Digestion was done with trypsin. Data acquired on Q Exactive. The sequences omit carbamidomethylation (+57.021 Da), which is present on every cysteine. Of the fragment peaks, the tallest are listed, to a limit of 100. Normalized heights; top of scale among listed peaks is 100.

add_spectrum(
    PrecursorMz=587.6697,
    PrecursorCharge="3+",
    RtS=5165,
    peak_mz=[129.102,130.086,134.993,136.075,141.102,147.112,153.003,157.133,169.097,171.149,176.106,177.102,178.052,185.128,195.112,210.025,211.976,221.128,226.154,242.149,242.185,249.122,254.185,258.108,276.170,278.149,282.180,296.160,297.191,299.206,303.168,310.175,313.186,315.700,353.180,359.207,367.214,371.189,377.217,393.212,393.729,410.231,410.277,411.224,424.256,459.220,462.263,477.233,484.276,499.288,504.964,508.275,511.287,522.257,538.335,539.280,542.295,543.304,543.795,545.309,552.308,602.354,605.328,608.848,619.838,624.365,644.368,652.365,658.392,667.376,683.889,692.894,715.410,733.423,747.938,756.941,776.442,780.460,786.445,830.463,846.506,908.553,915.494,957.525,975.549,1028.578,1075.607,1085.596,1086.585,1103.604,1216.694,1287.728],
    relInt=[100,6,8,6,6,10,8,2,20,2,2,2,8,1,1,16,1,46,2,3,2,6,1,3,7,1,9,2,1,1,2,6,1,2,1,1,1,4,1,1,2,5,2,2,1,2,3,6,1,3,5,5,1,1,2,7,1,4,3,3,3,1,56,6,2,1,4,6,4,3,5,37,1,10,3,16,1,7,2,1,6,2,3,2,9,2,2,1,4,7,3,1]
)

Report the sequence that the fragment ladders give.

A neutral mass of 1759.987 Da follows from the precursor at m/z 587.6697 with charge 3+.

y series, read from the C-terminus, starting from water plus a proton (19.018):
y1 147.112: +128.094 = K
y2 310.175: +163.063 = Y
y3 411.224: +101.049 = T
y4 508.275: +97.051 = P
y5 605.328: +97.053 = P
y6 733.423: +128.095 = K
y7 846.506: +113.083 = L/I
y8 975.549: +129.043 = E
y9 1103.604: +128.055 = Q
y10 1216.694: +113.090 = L/I
y11 1287.728: +71.034 = A
From the last y ion to the whole peptide (MH+): 473.27 = a stretch of undetermined residues

Here is the b series, read from the N-terminus and starting from a proton (1.007):
b2 249.122: +248.115 = a gap that could be F + T
b3 377.217: +128.095 = K
b5 545.309: +168.092 = a gap that could be A + P
b6 658.392: +113.083 = L/I
b7 786.445: +128.053 = Q
b8 915.494: +129.049 = E
b9 1028.578: +113.084 = L/I

The complement of y 1287.728 lies 97.06 from b 377.217: P

Sequence with mass gaps: [gap 248.115]KPALQELKPPTYK. Read L as L or I.

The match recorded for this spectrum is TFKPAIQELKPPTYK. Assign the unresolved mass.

The gap of 248.115 is TF, calculated 248.116.
Calculated mass 1759.987 Da; observed 1759.987 Da.

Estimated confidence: almost certain, 99%
Fragment annotation: 147.112 -> y1, 310.175 -> y2, 411.224 -> y3, 508.275 -> y4, 605.328 -> y5, 303.168 -> y5^2, 733.423 -> y6, 367.214 -> y6^2, 846.506 -> y7, 975.549 -> y8, 1103.604 -> y9, 552.308 -> y9^2, 1216.694 -> y10, 608.848 -> y10^2, 1287.728 -> y11, 644.368 -> y11^2, 692.894 -> y12^2, 462.263 -> y12^3, 756.941 -> y13^2, 504.964 -> y13^3, 249.122 -> b2, 377.217 -> b3, 545.309 -> b5, 658.392 -> b6, 786.445 -> b7, 393.729 -> b7^2, 915.494 -> b8, 1028.578 -> b9, 129.102 -> y1-18, 130.086 -> y1-17, 393.212 -> y3-18, 715.410 -> y6-18, 1085.596 -> y9-18, 1086.585 -> y9-17, 543.304 -> y9-18^2, 543.795 -> y9-17^2, 683.889 -> y12-18^2, 747.938 -> y13-18^2, 359.207 -> b3-18, 667.376 -> b12-17^2, 221.128 -> a2, 141.102 -> PA-28 internal, 157.133 -> AI-28 internal, 169.097 -> PA internal, 185.128 -> AI internal, 195.112 -> PP internal, 226.154 -> KP internal, 242.149 -> IQ internal, 242.185 -> LK internal, 258.108 -> QE internal, 276.170 -> FK internal, 278.149 -> PPT-18 internal, 282.180 -> PAI internal, 296.160 -> PPT internal, 297.191 -> KPA internal, 313.186 -> AIQ internal, 353.180 -> IQE-18 internal, 371.189 -> IQE internal, 410.277 -> KPAI internal, 424.256 -> KPPT internal, 459.220 -> PPTY internal, 484.276 -> IQEL internal, 499.288 -> QELK internal, 539.280 -> PAIQE internal, 652.365 -> PAIQEL internal, 136.075 -> imm. Y